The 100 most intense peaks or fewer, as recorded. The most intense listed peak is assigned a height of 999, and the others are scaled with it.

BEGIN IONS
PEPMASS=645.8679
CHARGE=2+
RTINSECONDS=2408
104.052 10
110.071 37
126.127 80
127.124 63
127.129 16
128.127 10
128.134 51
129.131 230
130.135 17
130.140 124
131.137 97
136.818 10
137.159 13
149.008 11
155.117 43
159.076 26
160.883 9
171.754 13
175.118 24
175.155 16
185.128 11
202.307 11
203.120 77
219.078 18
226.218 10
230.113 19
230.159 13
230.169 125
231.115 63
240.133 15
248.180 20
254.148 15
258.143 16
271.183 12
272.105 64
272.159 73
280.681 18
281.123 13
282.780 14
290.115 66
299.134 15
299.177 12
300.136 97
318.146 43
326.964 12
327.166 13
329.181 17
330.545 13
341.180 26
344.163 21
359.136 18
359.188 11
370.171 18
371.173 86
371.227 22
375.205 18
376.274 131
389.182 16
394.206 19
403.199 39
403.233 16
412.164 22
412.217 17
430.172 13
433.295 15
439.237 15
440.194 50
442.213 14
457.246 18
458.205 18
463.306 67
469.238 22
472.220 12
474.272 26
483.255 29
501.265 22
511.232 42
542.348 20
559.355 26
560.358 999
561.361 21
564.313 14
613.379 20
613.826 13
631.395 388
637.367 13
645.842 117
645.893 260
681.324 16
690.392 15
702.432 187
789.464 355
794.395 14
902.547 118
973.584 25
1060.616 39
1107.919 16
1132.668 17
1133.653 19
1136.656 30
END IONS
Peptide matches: {"VMSALSAAPSK[TMT6plex]": "99%"}
Modified residues: a TMT 6/10/11-plex tag on K11 | Chemical formula: C53[13C]4H100N13[15N]O17S | Backbone bonds with an ion: 9 of 10 | Precursor neutral mass: 1289.721 Da
What each peak is: 560.36 -> y3 | 631.40 -> y4 | 789.46 -> y6 | 129.13 -> reporter ion | 702.43 -> y5 | 376.27 -> y1 | 230.17 -> intact tag | 130.14 -> reporter ion | 902.55 -> y7 | 131.14 -> reporter ion | 300.14 -> b3-H2O | 371.17 -> b4-H2O | 126.13 -> reporter ion | 203.12 -> a2 | 272.16 -> int(SAL) | 463.31 -> y2 | 290.12 -> int(MSA) | 272.11 -> int(MSA-H2O) | 231.12 -> b2 | 127.12 -> reporter ion | 128.13 -> reporter ion | 318.15 -> b3 | 1060.62 -> y9 | 403.20 -> int(MSAL) | 159.08 -> int(SA) | 973.58 -> y8 | 561.36 -> y3 iso1 | 542.35 -> y3-H2O | 613.38 -> y4-H2O | 230.11 -> int(SAA) | 219.08 -> int(MS) | 130.14 -> reporter ion | 389.18 -> b4 | 127.13 -> reporter ion | 240.13 -> int(AAP) | 254.15 -> int(SAL-H2O) | 327.17 -> int(SAAP) | 185.13 -> int(AL) | 359.19 -> int(SALS) | 128.13 -> reporter ion | 104.05 -> imm(M)

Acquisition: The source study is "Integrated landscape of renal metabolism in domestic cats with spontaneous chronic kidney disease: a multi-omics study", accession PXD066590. Sample organism: Felis catus. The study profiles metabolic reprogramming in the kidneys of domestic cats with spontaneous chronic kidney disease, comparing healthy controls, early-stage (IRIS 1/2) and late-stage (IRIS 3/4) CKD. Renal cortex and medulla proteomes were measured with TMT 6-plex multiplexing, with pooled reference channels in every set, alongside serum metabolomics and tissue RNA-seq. Sample details: material: kidney cortex. Enzyme: trypsin. MS instrument: Orbitrap Fusion Lumos.